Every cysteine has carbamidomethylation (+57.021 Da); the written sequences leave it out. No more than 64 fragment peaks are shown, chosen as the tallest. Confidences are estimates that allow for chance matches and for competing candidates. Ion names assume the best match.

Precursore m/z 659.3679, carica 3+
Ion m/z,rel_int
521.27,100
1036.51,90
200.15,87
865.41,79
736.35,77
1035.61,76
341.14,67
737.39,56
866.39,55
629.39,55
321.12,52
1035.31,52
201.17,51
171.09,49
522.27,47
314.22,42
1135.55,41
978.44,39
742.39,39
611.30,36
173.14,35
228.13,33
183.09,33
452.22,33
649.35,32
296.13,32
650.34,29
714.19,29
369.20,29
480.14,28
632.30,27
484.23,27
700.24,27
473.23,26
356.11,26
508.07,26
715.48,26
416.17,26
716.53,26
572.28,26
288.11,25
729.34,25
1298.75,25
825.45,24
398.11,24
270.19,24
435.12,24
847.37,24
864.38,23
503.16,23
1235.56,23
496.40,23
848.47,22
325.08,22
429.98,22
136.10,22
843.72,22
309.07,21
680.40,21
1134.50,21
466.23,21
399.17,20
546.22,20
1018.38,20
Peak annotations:
y3 +SSK 321.12
y5 +SL 521.27
y6 +Q 649.35
y6(2+) 325.08
y7 +S 736.35
y8 +E 865.41
y9 +L 978.44
y10 +G 1035.61
y11 +V 1134.50
y12 +T 1235.56
b2 +NL 228.13
b3 +I 341.14
y4-H2O 416.17
y5-H2O 503.16
y6-NH3 632.30
y8-H2O 847.37
b6-NH3 611.30
b8-NH3 825.45
a2 200.15
y5 iso1 522.27
y8 iso1 866.39
ID: NLISSLLTVGLESQSLSSK [99%]
Mods: none; Molecular formula: C85H150N22O31; Error: -0.9 ppm; Matched intensity: 42%; Bonds covered: 11 of 18; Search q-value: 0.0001; Protein match: DUF2973 domain-containing protein (Tery_3789, Q10Y39); Location: 20-38; Neutral mass: 1975.082 Da

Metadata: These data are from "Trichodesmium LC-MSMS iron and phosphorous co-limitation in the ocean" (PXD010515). Sampled organism(s): Trichodesmium erythraeum IMS101. Sample details: strain: IMS101. Cleavage enzyme: trypsin. Instrument of acquisition: Orbitrap Fusion. Low-resolution MS/MS; allow 0.5 m/z on fragment masses.